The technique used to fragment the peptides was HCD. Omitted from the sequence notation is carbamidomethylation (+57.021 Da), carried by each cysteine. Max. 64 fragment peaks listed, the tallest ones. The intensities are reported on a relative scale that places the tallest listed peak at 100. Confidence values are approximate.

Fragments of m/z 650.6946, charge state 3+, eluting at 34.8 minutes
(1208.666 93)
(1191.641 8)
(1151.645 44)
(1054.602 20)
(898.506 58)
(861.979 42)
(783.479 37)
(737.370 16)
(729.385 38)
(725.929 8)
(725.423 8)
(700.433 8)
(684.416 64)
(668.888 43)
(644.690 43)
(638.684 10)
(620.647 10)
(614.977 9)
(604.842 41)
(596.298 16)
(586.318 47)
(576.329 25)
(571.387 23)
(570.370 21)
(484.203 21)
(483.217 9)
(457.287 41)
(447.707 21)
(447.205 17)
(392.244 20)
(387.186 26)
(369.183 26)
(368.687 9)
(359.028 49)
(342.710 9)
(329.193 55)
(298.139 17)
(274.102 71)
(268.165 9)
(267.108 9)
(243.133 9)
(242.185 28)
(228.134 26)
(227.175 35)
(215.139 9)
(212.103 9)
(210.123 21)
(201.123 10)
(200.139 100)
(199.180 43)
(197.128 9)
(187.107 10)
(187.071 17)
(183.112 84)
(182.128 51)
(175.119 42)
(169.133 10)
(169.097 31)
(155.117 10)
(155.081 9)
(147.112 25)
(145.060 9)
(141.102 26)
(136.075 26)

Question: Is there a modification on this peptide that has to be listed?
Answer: None to report.

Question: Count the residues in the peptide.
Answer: Peptide length = 19 residues.

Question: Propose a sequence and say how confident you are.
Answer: QVSGELKGPGVDVNLKGPR
Chance of being right: 99%
Other contenders: none found

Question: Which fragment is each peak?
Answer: a2 (200.139), y12 (1208.666), internal SGE (274.102), y6 (684.416), y8 (898.506), y3 (329.193), y11 (1151.645), precursor-H2O+++ (644.690), y13++ (668.888), y1 (175.119), y17++ (861.979), y4 (457.287), y12++ (604.842), y7 (783.479), internal VS-H2O (169.097), internal LK (242.185), b2 (228.134), internal SGEL (387.186), y11++ (576.329), y5 (570.370), b2-H2O (210.123), b5-NH3 (484.203), y10 (1054.602), y7++ (392.244), b3-NH3 (298.139), internal GE (187.071), b6-H2O (596.298), internal VS (187.107), internal EL-CO (215.139), internal SG (145.060), internal EL (243.133), b5-H2O (483.217), y6++ (342.710), internal GPG (212.103), internal GP (155.081), y12-NH3 (1191.641), y14++ isotope (725.929), y14++ (725.423)

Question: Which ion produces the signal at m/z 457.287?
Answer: At m/z 457.287: y4, corresponding to the last 4 residues (KGPR), charge 1+.